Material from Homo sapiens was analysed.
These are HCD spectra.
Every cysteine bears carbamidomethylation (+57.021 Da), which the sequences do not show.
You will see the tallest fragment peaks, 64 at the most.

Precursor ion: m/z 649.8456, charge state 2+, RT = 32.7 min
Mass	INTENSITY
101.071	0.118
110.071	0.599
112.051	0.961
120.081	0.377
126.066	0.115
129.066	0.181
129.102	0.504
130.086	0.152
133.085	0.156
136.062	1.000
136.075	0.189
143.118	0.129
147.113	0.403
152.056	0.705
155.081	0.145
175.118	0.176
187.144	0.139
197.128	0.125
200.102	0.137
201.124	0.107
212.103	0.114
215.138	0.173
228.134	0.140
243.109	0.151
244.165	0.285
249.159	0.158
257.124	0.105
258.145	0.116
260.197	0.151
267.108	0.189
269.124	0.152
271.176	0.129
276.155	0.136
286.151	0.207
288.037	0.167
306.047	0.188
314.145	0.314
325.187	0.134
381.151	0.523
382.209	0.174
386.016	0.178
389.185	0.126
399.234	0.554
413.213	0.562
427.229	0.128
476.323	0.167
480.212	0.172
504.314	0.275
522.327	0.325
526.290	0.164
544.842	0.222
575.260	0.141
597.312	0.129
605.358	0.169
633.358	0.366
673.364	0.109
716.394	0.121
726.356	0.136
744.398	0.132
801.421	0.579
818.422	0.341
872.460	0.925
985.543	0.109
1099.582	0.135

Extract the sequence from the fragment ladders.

Precursor m/z 649.8456 at 2+ works out to 1297.677 Da neutral mass.

The y series is read from the C-terminus and starts from water plus a proton (19.018):
y1 147.113: +128.095 = K
y2 276.155: +129.042 = E
y3 413.213: +137.058 = H
y5 673.364: +260.151 = a gap that could be F + L/I
y6 744.398: +71.034 = A
y7 801.421: +57.023 = G
y8 872.460: +71.039 = A
y9 985.543: +113.083 = L/I
y ion 1099.582: +114.039 = perhaps N, or G + G
Last y -> MH+ (whole peptide): 199.10 = a gap that could be A + Q

b series (read from the N-terminus; start 1.007, a proton):
b ion 129.066: +128.059 = a gap that could be Q, or A + G
b ion 200.102: +71.036 = A
b ion 257.124: +57.022 = G
b ion 314.145: +57.021 = G
b ion 427.229: +113.084 = L/I

These steps get as far as <gap 128.059>AGGLAGA<gap 260.151>HEK, leaving the gaps open. Leu and Ile weigh the same, so both are written L.

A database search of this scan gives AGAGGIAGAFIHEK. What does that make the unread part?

The gap of 128.059 is AG, calculated 128.059.
The gap of 260.151 is FI, calculated 260.152.
The peptide's calculated mass is 1297.678 Da.

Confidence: 0.99
Fragment ions:
| m/z | ion |
|---|---|
| 101.071 | a2+ |
| 110.071 | imm(H) |
| 120.081 | imm(F) |
| 129.066 | b2+ |
| 129.102 | y1-H2O+ |
| 130.086 | y1-NH3+ |
| 147.113 | y1+ |
| 200.102 | b3+ |
| 228.134 | GGI internal |
| 243.109 | GAGG internal |
| 257.124 | b4+ |
| 258.145 | y2-H2O+ |
| 276.155 | y2+ |
| 286.151 | a5+ |
| 314.145 | b5+ |
| 399.234 | a6+ |
| 413.213 | y3+ |
| 427.229 | b6+ |
| 673.364 | y5+ |
| 744.398 | y6+ |
| 801.421 | y7+ |
| 872.460 | y8+ |
| 985.543 | y9+ |
| 1099.582 | y11+ |